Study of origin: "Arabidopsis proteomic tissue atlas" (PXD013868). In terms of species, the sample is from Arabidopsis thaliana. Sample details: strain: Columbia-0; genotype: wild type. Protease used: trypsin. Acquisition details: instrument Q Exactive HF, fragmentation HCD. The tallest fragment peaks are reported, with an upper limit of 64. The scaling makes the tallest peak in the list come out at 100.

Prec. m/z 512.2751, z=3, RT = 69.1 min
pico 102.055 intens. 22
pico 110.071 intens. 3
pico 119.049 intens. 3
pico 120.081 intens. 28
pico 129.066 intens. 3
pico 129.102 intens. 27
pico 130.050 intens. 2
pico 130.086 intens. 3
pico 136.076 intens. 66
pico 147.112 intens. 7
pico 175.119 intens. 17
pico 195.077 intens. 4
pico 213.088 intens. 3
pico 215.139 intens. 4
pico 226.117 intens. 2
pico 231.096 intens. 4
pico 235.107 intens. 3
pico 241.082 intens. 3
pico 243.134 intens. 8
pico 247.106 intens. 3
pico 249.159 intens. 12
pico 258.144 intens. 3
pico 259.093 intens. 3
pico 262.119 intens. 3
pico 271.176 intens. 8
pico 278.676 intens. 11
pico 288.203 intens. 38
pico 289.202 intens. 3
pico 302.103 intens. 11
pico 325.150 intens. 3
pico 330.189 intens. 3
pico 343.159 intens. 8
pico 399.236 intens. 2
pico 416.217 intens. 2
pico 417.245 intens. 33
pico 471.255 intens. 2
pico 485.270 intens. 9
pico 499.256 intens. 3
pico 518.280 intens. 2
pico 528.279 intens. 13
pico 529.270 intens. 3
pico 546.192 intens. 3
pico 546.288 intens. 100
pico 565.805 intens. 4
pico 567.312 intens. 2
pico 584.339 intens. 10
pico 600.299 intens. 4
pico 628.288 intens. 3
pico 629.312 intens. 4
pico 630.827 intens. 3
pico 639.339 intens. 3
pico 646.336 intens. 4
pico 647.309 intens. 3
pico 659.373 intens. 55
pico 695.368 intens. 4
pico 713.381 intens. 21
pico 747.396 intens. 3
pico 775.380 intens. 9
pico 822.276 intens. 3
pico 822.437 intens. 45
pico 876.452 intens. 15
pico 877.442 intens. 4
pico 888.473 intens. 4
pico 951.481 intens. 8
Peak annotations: y(1) = 175.119; y(2) = 288.203; y(3) = 417.245; y(4) = 546.288; y(5) = 659.373; y(5)^2 = 330.189; y(6) = 822.437; y(7) = 951.481; y(10)^2 = 647.309; b(4) = 485.270; b(5) = 584.339; b(6) = 713.381; b(7) = 876.452; y(2)-17 = 271.176; y(3)-18 = 399.236; y(4)-18 = 528.279; y(4)-17 = 529.270; b(5)-17 = 567.312; b(6)-18 = 695.368; int(LE-28) = 215.139; int(LE) = 243.134; int(KE) = 258.144; int(ENV-18) = 325.150; int(ENV) = 343.159; int(KENV) = 471.255; immonium E = 102.055; immonium Y = 136.076
Matches:
1. LKENVEYLEELR: 98%
Molecular formula: C68H111N17O23
Monoisotopic mass: 1533.8039 Da
Error: -0.3 ppm
Explained intensity: 72%
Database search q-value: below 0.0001
Order taken from the database: L1-K2, E3-N4
Probable second peptide in the scan: EEFNKIEQELEK/3 at m/z 512.59, with y(1) = 147.112; b(2) = 259.093; y(4) = 518.280; y(5) = 646.336; y(6) = 775.380; y(7) = 888.473